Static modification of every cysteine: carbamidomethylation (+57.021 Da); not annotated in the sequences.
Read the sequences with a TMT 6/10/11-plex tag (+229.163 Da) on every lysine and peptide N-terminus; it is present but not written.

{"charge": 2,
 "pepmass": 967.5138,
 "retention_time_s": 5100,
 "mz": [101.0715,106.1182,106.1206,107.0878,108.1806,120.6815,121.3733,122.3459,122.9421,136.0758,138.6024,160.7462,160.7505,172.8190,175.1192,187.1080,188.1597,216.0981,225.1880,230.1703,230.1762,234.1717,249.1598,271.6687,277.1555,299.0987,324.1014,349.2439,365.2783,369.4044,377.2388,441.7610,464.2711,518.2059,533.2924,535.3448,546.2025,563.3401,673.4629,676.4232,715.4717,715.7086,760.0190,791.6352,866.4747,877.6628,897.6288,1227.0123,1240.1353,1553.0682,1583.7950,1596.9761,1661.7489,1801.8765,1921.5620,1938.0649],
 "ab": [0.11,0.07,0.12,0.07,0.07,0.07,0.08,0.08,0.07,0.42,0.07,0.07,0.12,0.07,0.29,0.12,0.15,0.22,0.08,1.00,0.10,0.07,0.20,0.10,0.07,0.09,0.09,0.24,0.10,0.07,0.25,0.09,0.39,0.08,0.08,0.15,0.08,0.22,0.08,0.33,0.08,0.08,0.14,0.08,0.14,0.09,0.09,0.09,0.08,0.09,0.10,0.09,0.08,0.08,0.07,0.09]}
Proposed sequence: FSVLYNDSQYIVTR 90%
Modifications: only the fixed ones; Molecular formula: C86[13C]4H137N20[15N]O26; Monoisotopic mass: 1933.0148 Da; Precursor mass error: -0.9 ppm; Intensity explained: 46%; Cleavages seen: 6 of 13; Order taken from the database: Y5-D7, S8-T13
Peak identities: 101.0715 [Imm-Q] | 136.0758 [Imm-Y] | 175.1192 [y1+] | 230.1703 [intact tag] | 349.2439 [a1+] | 377.2388 [b1+] | 464.2711 [b2+] | 535.3448 [a3+] | 563.3401 [b3+] | 676.4232 [b4+] | 866.4747 [y7+]

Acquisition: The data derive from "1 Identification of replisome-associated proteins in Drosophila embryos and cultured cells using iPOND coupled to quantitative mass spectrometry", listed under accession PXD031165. The sample was obtained from Drosophila melanogaster. Conditions of this sample: material: whole embryos; time: 3-5 h after egg laying (post-MZT); extract: iPOND streptavidin pull-down of EdU-labelled nascent chromatin; multiplexed conditions: EdU pulse and thymidine chase replicates. The proteins underwent trypsin digestion. Ions fragmented via HCD.